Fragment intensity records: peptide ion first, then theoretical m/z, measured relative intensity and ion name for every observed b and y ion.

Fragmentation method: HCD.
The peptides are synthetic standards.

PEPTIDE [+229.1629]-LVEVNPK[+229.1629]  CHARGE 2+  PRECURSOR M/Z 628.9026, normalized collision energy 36
343.254 46 b1
376.276 18 y1
442.323 28 b2
473.328 100 y2
571.365 53 b3
587.371 30 y3
670.434 32 b4
686.440 23 y4
784.477 50 b5
815.482 26 y5
914.551 30 y6

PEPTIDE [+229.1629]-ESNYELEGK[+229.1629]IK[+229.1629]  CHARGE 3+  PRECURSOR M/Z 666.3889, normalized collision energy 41
359.213 59 b1
376.276 100 y1
423.812 7 y3 2+
446.245 23 b2
452.323 49 y4 2+
489.360 37 y2
516.845 12 y5 2+
560.288 45 b3
573.387 19 y6 2+
637.908 9 y7 2+
719.440 7 y8 2+
723.351 25 b4
754.904 18 b9 2+
776.461 4 y9 2+
811.445 6 b10 2+
819.977 11 y10 2+
846.618 2 y3
852.394 39 b5
903.639 16 y4
965.478 12 b6
1032.682 9 y5
1094.520 13 b7
1145.766 6 y6
1151.542 4 b8
1274.808 3 y7

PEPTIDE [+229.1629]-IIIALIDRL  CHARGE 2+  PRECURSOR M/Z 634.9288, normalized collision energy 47
132.102 2 y1
288.203 72 y2
343.254 100 b1
403.230 12 y3
456.338 88 b2
516.314 10 y4
569.422 68 b3
629.398 4 y5
640.460 88 b4
700.435 24 y6
753.544 21 b5
813.519 29 y7
926.603 14 y8
981.655 4 b7

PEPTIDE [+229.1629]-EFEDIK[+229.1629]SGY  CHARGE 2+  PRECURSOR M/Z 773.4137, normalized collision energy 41
182.081 1 y1
359.213 31 b1
506.281 13 b2
610.850 5 b6 2+
635.324 18 b3
654.366 2 b7 2+
682.877 2 b8 2+
683.393 20 y4
750.351 100 b4
796.477 20 y5
863.435 15 b5
911.504 6 y6
1040.546 4 y7
1187.615 6 y8

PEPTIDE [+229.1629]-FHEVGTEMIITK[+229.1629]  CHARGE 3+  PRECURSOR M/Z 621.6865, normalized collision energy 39
257.652 8 b2 2+
322.174 39 b3 2+
371.708 26 b4 2+
376.276 40 y1
377.239 6 b1
400.219 29 b5 2+
450.742 21 b6 2+
477.323 100 y2
514.298 25 b2
515.264 75 b7 2+
580.784 12 b8 2+
590.407 89 y3
643.340 35 b3
703.492 25 y4
742.409 17 b4
799.430 9 b5
834.532 10 y5
900.478 4 b6
963.575 3 y6
1029.520 14 b7
1121.644 1 y8
1160.561 7 b8
1273.645 2 b9

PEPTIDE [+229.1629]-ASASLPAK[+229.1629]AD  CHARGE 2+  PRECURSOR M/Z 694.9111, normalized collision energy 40
301.207 36 b1
388.239 31 b2
459.276 36 b3
546.308 100 b4
562.340 17 y3
592.874 28 b8 2+
628.392 13 b9 2+
633.377 4 y4
659.393 55 b5
730.430 95 y5
827.482 9 b7
843.514 7 y6
930.546 11 y7
1001.583 7 y8
1088.615 11 y9

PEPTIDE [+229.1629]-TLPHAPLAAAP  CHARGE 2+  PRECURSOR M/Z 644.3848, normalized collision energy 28
116.071 3 y1
187.108 2 y2
375.229 14 b5 2+
423.755 4 b6 2+
444.302 3 b2
480.297 20 b7 2+
515.816 41 b8 2+
539.319 3 y6
551.335 88 b9 2+
586.853 100 b10 2+
678.414 6 b4
749.451 18 b5
1101.662 1 b9
1172.699 1 b10

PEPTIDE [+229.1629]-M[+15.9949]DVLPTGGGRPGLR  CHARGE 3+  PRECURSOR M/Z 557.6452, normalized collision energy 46
175.119 100 y1
221.642 3 y4 2+
288.203 3 y2
328.204 5 y6 2+
345.224 5 y3
356.714 5 y7 2+
377.206 8 b1
385.225 24 y8 2+
435.749 3 y9 2+
442.277 95 y4
484.275 92 y10 2+
492.233 49 b2
540.817 16 y11 2+
590.352 19 y12 2+
591.301 22 b3
647.865 8 y13 2+
704.385 8 b4
712.421 5 y7
769.443 8 y8
870.490 11 y9
967.543 46 y10
1080.627 3 y11

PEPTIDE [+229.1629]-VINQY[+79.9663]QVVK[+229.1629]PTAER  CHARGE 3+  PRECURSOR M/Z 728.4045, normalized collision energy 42
175.119 100 y1
304.162 7 y2
329.239 85 b1
375.199 12 y3
442.323 49 b2
465.782 17 y6 2+
515.316 14 y7 2+
556.366 37 b3
573.299 74 y5
684.424 44 b4
750.395 10 y10 2+
805.957 8 b9 2+
927.454 9 b5
930.557 18 y6
1005.047 8 b13 2+
1029.625 18 y7
1055.512 16 b6
1128.694 12 y8
1154.581 9 b7
1253.649 6 b8
1256.752 10 y9

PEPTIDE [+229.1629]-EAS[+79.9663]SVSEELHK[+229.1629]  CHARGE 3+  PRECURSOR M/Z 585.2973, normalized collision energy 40
257.171 65 y2 2+
313.713 8 y3 2+
359.213 17 b1
376.276 100 y1
430.250 15 b2
442.756 2 y5 2+
486.272 4 y6 2+
513.335 67 y2
626.419 13 y3
755.461 4 y4
783.349 2 b5
884.504 3 y5
971.536 3 y6
1128.466 2 b8

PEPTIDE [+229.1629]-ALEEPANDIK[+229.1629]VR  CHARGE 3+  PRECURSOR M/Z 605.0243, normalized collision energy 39
175.119 48 y1
274.187 6 y2
301.207 42 b1
316.226 6 y3 2+
372.768 100 y4 2+
414.291 30 b2
430.282 9 y5 2+
487.303 3 y6 2+
543.334 61 b3
571.348 88 y8 2+
631.445 6 y3
635.869 15 y9 2+
672.377 94 b4
700.391 12 y10 2+
744.529 12 y4
756.933 18 y11 2+
769.429 3 b5
770.443 15 b10 2+
819.977 12 b11 2+
840.466 9 b6
859.556 3 y5
973.599 6 y6
1044.636 6 y7
1069.536 15 b8
1141.689 21 y8
1270.732 3 y9

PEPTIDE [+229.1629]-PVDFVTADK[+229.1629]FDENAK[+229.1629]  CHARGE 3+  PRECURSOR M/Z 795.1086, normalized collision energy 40
327.223 9 b1
376.276 73 y1
426.291 23 b2
447.313 19 y2
541.318 100 b3
561.356 18 y3
655.379 27 y7 2+
688.387 27 b4
690.398 35 y4
712.893 2 y8 2+
716.416 3 b9 2+
748.411 2 y9 2+
787.455 20 b5
798.935 5 y10 2+
805.425 13 y5
847.464 10 b11 2+
848.470 6 y11 2+
888.503 7 b6
911.985 4 b12 2+
922.004 3 y12 2+
952.494 9 y6
959.540 3 b7
979.517 3 y13 2+
1074.567 14 b8

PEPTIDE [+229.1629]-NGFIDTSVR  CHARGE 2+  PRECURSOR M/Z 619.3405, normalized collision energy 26
175.119 26 y1
274.187 2 y2
344.213 9 b1
361.219 2 y3
401.235 4 b2
462.267 100 y4
548.303 9 b3
577.294 3 y5
661.387 7 b4
690.378 3 y6
776.414 84 b5
837.446 2 y7
877.462 5 b6
894.468 8 y8
964.494 11 b7
1063.562 9 b8

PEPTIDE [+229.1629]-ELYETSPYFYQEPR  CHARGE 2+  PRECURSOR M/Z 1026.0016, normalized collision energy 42
175.119 37 y1
272.172 98 y2
359.213 100 b1
401.214 2 y3
472.297 36 b2
529.273 3 y4
635.360 17 b3
692.336 3 y5
764.403 16 b4
839.405 2 y6
865.450 7 b5
952.482 8 b6
1099.521 4 y8
1186.553 2 y9
1212.599 2 b8
1287.600 2 y10